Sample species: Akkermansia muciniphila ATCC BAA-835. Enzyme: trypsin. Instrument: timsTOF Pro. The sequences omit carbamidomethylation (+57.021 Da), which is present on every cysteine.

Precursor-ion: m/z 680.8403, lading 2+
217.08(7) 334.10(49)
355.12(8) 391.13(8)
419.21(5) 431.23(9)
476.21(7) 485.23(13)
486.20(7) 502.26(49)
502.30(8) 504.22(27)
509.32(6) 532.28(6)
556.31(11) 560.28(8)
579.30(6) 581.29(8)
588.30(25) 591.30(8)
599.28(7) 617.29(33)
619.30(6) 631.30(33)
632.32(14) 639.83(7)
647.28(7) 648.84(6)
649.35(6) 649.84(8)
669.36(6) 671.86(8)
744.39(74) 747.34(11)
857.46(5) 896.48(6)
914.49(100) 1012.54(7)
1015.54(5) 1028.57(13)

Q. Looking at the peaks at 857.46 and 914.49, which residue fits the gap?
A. The gap is 57.03, which matches glycine (G), residue mass 57.02.

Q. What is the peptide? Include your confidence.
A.
* DAM[Oxidation]LGLLEPETR, very high

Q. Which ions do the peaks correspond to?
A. {"914.49": "y8", "744.39": "y6", "334.10": "b3", "502.26": "y4", "617.29": "b6", "631.30": "y5", "504.22": "b5", "485.23": "y4-NH3", "431.23": "internal M[Oxidation]LGL", "476.21": "a5", "486.20": "b5-H2O", "599.28": "b6-H2O", "648.84": "parent-CH4SO²⁺", "896.48": "y8-H2O", "579.30": "y10-NH3²⁺", "857.46": "y7"}